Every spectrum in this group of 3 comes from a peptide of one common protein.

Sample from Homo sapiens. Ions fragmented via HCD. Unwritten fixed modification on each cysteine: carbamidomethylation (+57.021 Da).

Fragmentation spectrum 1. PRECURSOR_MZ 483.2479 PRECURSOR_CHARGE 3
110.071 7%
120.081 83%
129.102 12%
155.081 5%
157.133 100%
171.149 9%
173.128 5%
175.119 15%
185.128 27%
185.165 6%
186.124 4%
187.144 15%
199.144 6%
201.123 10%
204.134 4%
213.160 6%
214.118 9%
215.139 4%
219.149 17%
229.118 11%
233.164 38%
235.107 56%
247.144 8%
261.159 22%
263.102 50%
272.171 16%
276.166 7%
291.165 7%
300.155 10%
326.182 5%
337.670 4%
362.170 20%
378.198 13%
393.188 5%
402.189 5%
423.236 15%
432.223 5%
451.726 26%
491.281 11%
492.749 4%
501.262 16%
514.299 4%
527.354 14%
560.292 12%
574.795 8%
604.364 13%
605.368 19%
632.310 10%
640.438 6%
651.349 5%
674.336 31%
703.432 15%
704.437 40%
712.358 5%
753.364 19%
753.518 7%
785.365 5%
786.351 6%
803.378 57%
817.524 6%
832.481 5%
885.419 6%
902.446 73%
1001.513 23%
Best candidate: ALDFVVENHFTR
How sure: 99%
Annotation: 175.119 y1; 276.166 y2; 423.236 y3; 560.292 y4; 674.336 y5; 337.670 y5++; 803.378 y6; 402.189 y6++; 902.446 y7; 451.726 y7++; 1001.513 y8; 501.262 y8++; 574.795 y9++; 632.310 y10++; 185.128 b2; 300.155 b3; 785.365 y6-H2O; 786.351 y6-NH3; 393.188 y6-H2O++; 885.419 y7-NH3; 492.749 y8-NH3++; 157.133 a2; 171.149 internal VV-CO; 199.144 internal VV; 201.123 internal LD-CO; 219.149 internal FV-CO; 229.118 internal LD; 235.107 internal DF-CO; 247.144 internal FV; 263.102 internal DF; 362.170 internal DFV; 110.071 immonium H; 120.081 immonium F

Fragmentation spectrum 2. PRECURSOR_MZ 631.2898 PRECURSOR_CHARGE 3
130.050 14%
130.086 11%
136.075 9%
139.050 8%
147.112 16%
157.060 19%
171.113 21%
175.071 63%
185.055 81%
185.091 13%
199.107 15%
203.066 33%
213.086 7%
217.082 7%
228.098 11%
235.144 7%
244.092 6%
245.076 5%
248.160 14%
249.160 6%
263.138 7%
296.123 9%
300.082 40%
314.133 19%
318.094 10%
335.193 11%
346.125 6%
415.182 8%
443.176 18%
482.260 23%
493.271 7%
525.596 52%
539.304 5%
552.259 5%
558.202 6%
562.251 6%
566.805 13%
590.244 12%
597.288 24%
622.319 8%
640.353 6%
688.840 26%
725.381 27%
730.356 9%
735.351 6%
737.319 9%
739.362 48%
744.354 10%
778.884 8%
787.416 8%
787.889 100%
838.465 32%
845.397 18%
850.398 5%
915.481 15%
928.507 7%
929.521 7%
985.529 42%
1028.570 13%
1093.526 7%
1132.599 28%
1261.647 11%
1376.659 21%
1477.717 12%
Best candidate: N(deam)SDPTDEFFLKDFSTK
How sure: 99%
Annotation: 147.112 y1; 248.160 y2; 335.193 y3; 482.260 y4; 597.288 y5; 725.381 y6; 838.465 y7; 985.529 y8; 493.271 y8++; 1132.599 y9; 566.805 y9++; 1261.647 y10; 1376.659 y11; 688.840 y11++; 1477.717 y12; 739.362 y12++; 787.889 y13++; 525.596 y13+++; 845.397 y14++; 203.066 b2; 318.094 b3; 130.086 y1-NH3; 622.319 y10-H2O++; 730.356 y12-H2O++; 778.884 y13-H2O++; 185.055 b2-H2O; 300.082 b3-H2O; 175.071 a2; 171.113 internal PT-CO; 185.091 internal DP-CO; 199.107 internal PT; 213.086 internal DP; 217.082 internal TD; 245.076 internal DE; 296.123 internal DPT-H2O; 314.133 internal DPT; 346.125 internal TDE; 443.176 internal PTDE; 590.244 internal PTDEF

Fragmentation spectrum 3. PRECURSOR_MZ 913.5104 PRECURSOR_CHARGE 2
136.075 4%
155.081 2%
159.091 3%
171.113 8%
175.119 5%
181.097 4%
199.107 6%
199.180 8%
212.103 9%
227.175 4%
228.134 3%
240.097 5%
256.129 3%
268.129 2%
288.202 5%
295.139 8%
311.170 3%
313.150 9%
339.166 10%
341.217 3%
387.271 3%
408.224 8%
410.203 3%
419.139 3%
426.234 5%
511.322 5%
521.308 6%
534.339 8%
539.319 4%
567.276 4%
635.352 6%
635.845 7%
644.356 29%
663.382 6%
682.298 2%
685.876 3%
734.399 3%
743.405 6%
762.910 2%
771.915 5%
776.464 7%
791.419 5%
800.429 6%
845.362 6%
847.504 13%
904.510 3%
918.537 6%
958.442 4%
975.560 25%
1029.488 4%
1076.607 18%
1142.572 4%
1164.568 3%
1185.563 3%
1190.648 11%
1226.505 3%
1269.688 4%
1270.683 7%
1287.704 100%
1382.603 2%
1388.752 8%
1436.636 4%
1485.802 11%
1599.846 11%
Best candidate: LLGGPTPNTGAALEFVLR
How sure: 99%
Annotation: 175.119 y1; 288.202 y2; 387.271 y3; 534.339 y4; 663.382 y5; 776.464 y6; 847.504 y7; 918.537 y8; 975.560 y9; 1076.607 y10; 1190.648 y11; 1287.704 y12; 644.356 y12++; 1388.752 y13; 1485.802 y14; 743.405 y14++; 771.915 y15++; 1599.846 y16; 800.429 y16++; 227.175 b2; 341.217 b4; 539.319 b6; 1269.688 y12-H2O; 1270.683 y12-NH3; 635.352 y12-H2O++; 635.845 y12-NH3++; 685.876 y13-H2O++; 734.399 y14-H2O++; 762.910 y15-H2O++; 791.419 y16-H2O++; 521.308 b6-H2O; 199.180 a2; 511.322 a6; 904.510 prec-H2O++; 155.081 internal GP; 171.113 internal LG; 181.097 internal PT-H2O; 199.107 internal PT; 212.103 internal PN; 228.134 internal LGG; 256.129 internal GPT; 295.139 internal TPN-H2O; 313.150 internal TPN; 410.203 internal PTPN

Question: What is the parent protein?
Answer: Collagen alpha-3(VI) chain (COL6A3, P12111).